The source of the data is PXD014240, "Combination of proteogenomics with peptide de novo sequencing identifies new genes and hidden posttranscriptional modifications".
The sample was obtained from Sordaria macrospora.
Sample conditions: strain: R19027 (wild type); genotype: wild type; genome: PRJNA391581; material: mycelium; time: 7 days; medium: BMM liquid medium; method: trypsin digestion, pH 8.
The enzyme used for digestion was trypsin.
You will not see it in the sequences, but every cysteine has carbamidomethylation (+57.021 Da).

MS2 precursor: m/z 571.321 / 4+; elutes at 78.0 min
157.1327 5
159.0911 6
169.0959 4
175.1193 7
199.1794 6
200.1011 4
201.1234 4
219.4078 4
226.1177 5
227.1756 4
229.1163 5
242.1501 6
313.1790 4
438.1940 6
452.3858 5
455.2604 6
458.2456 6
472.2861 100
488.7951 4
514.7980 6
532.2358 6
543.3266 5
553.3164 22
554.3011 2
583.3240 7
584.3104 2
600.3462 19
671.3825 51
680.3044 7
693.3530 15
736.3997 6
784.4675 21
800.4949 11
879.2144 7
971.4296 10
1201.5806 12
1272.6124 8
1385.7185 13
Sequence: TDKKIEDEEILAILAQPLSR [highly likely]
Calculated mass: 2281.2529 Da | Matched intensity: 65% | Bond coverage: 7 of 19 | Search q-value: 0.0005 | From protein: Curved DNA-binding protein (SMACR_01860, A0A8S8ZYR5) | Residues whose order the peaks leave open: T1-I10, L11-A12, P17-S19
Interpreted peaks: y1 = 175.1193, int IL-CO = 199.1794, int AQ = 200.1011, int LS = 201.1234, int QP = 226.1177, int IL = 227.1756, b4-H2O = 455.2604, y4 = 472.2861, y5-NH3 = 583.3240, y5 = 600.3462, y6 = 671.3825, b12(2+) = 693.3530, y7 = 784.4675, b10 = 1201.5806, b12 = 1385.7185